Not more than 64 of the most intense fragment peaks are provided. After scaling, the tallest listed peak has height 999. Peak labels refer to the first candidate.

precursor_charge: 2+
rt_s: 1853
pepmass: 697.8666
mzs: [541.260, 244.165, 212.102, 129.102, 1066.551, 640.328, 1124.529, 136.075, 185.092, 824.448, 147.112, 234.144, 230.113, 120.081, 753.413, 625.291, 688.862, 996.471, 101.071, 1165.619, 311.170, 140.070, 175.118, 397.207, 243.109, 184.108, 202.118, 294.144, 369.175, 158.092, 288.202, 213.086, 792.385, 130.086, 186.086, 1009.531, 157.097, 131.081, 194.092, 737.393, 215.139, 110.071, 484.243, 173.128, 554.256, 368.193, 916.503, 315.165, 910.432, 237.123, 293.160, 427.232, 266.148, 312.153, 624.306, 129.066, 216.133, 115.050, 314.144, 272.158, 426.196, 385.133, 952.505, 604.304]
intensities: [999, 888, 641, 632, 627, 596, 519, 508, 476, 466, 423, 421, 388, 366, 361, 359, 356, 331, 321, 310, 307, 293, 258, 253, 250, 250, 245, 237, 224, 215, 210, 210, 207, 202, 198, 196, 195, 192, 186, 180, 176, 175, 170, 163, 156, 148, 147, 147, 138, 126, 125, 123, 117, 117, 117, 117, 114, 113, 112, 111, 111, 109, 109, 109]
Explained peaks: a1 at 101.071, int(GG) at 115.050, y1-H2O at 129.102, y1-NH3 at 130.086, Y immonium at 136.075, y1 at 147.112, int(VG) at 157.097, int(GQ-CO) at 158.092, int(GQ) at 186.086, a2 at 202.118, b2-H2O at 212.102, b2-NH3 at 213.086, y2-H2O at 216.133, b2 at 230.113, y2 at 234.144, int(GGQ) at 243.109, b3-H2O at 311.170, b3-NH3 at 312.153, int(GGQA) at 314.144, int(TVGG) at 315.165, b4-H2O at 368.193, b4-NH3 at 369.175, y3 at 397.207, b5-NH3 at 426.196, y4 at 484.243, y5 at 541.260, b6-NH3 at 554.256, b7-H2O at 624.306, b7-NH3 at 625.291, y6 at 640.328, p-H2O++ at 688.862, b8-H2O at 737.393, y7 at 753.413, y8 at 824.448, y9 at 952.505, y10 at 1009.531, y11 at 1066.551, y12 at 1165.619
First choice: QTVGGQALVGSYSK (0.99)
Modified residues: none
Molecular formula: C60H99N17O21
Calculated mass: 1393.7201 Da
Intensity explained: 65%
Backbone bonds with an ion: 12 of 13
Protein's organism: Phaeodactylum tricornutum
Precursor neutral mass: 1393.719 Da

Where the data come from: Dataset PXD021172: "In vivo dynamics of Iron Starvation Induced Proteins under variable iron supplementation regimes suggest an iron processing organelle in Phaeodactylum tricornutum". Taxonomy: Phaeodactylum tricornutum. Enzyme: trypsin. Spectra were acquired on Q Exactive Plus.